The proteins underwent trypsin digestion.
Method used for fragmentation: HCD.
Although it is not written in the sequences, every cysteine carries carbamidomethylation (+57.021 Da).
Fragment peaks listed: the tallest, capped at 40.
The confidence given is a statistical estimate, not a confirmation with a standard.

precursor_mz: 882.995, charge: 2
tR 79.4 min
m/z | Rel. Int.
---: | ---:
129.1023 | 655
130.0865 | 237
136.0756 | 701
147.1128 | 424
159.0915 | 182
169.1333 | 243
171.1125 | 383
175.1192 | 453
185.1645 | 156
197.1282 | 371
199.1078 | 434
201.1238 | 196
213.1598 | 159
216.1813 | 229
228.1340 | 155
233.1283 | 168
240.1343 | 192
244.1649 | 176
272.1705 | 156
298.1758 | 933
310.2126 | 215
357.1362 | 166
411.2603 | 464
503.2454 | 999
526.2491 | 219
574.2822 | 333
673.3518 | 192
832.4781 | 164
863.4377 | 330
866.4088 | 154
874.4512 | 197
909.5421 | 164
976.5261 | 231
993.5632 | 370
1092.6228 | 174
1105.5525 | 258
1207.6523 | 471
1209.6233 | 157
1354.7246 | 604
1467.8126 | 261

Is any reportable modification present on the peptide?
Nope.

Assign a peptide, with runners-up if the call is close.
TPVLFDVYEIKEAIK, 0.99

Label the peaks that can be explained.
mz,ion
129.1023,y1-18
130.0865,y1-17
136.0756,Imm-Y
147.1128,y1
169.1333,internal-PV-28
171.1125,a2
185.1645,internal-VL-28
197.1282,internal-PV
199.1078,b2
213.1598,internal-VL
298.1758,b3
310.2126,internal-PVL
411.2603,b4
673.3518,b6
832.4781,y14(2+)
976.5261,y8-17
993.5632,y8
1092.6228,y9
1207.6523,y10
1354.7246,y11
1467.8126,y12

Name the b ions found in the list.
b2, b3, b4 and b6.